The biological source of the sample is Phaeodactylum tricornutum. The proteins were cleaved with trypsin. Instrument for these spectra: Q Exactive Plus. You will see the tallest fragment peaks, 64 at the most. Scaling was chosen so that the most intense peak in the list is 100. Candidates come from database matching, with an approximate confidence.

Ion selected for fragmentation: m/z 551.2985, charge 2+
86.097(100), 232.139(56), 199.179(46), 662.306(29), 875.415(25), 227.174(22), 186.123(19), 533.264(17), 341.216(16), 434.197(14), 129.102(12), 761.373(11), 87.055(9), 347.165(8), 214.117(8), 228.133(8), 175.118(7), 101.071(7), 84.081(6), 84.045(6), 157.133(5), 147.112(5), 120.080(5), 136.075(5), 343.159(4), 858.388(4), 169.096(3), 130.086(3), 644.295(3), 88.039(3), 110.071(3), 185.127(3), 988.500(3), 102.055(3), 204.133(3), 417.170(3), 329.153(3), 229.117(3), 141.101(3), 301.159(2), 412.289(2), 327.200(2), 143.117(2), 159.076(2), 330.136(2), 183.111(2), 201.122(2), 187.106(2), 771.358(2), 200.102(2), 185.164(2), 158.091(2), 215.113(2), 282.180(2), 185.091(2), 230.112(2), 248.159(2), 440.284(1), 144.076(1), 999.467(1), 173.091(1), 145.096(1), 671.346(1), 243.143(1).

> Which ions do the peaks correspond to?
175.118 y_1+ +R, 232.139 y_2+ +G, 347.165 y_3+ +N[+0.9840], 434.197 y_4+ +S, 533.264 y_5+ +V, 662.306 y_6+ +E, 761.373 y_7+ +V, 875.415 y_8+ +N, 988.500 y_9+ +L, 227.174 b_2+ +LL, 341.216 b_3+ +N, 440.284 b_4+ +V, 158.091 y_1-NH3+, 215.113 y_2-NH3+, 329.153 y_3-H2O+, 330.136 y_3-NH3+, 417.170 y_4-NH3+, 644.295 y_6-H2O+, 858.388 y_8-NH3+, 199.179 a_2+, 412.289 a_4+, 169.096 int VS-H2O, 186.123 int NV-CO, 187.106 int VS, 201.122 int VE-CO, 214.117 int NV, 228.133 int LN, 229.117 int VE, 327.200 int LNV, 343.159 int NVE, 84.045 E-H2O immonium, 86.097 L/I immonium, 87.055 N immonium, 102.055 E immonium

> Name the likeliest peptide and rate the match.
* LLNVEVSN[+0.9840]GR (confidence 0.99)

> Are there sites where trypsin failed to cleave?
No missed sites.